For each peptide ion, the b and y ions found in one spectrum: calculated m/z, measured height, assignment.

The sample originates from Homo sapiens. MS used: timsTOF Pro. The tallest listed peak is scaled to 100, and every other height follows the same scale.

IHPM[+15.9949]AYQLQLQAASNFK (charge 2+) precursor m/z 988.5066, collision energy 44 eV
251.150, 100 (b2)
294.181, 37 (y2)
408.224, 36 (y3)
495.238, 53 (b4)
495.256, 48 (y4)
566.276, 39 (b5)
566.293, 40 (y5)
637.330, 35 (y6)
729.339, 45 (b6)
765.389, 37 (y7)
857.397, 20 (b7)
878.473, 15 (y8)
970.482, 33 (b8)
1006.532, 14 (y9)
1098.540, 36 (b9)
1119.616, 14 (y10)
1247.674, 14 (y11)
1410.720, 14 (b12)
1410.738, 30 (y12)
1628.810, 33 (y14)

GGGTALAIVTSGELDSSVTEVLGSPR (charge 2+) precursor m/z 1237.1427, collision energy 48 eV
272.172, 60 (y2)
416.225, 48 (y4)
457.241, 45 (b6)
528.278, 100 (b7)
529.309, 59 (y5)
628.378, 21 (y6)
641.362, 69 (b8)
740.430, 34 (b9)
757.420, 66 (y7)
841.478, 26 (b10)
858.468, 45 (y8)
928.510, 73 (b11)
957.536, 31 (y9)
985.531, 18 (b12)
1044.568, 41 (y10)
1114.574, 35 (b13)
1131.600, 20 (y11)
1227.658, 21 (b14)
1246.627, 36 (y12)
1342.685, 24 (b15)
1632.807, 8 (y16)

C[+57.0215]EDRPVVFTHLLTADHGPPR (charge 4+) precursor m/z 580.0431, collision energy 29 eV
272.172, 27 (y2)
282.156, 63 (y5(2+))
339.670, 63 (y6(2+))
369.224, 36 (y3)
379.169, 45 (b6(2+))
425.712, 73 (y8(2+))
426.246, 100 (y4)
428.703, 96 (b7(2+))
482.254, 52 (y9(2+))
502.237, 42 (b8(2+))
538.796, 89 (y10(2+))
552.761, 85 (b9(2+))
561.209, 96 (b4)
563.305, 56 (y5)
607.325, 54 (y11(2+))
621.290, 48 (b10(2+))
657.849, 80 (y12(2+))
677.832, 46 (b11(2+))
678.332, 56 (y6)
731.383, 42 (y13(2+))
734.374, 68 (b12(2+))
749.369, 38 (y7)
757.330, 51 (b6)
784.898, 20 (b13(2+))
820.417, 37 (b14(2+))
850.417, 55 (y8)
856.398, 19 (b7)
877.930, 36 (b15(2+))
946.460, 43 (b16(2+))
963.501, 44 (y9)
1003.467, 26 (b8)
1076.585, 9 (y10)
1104.514, 43 (b9)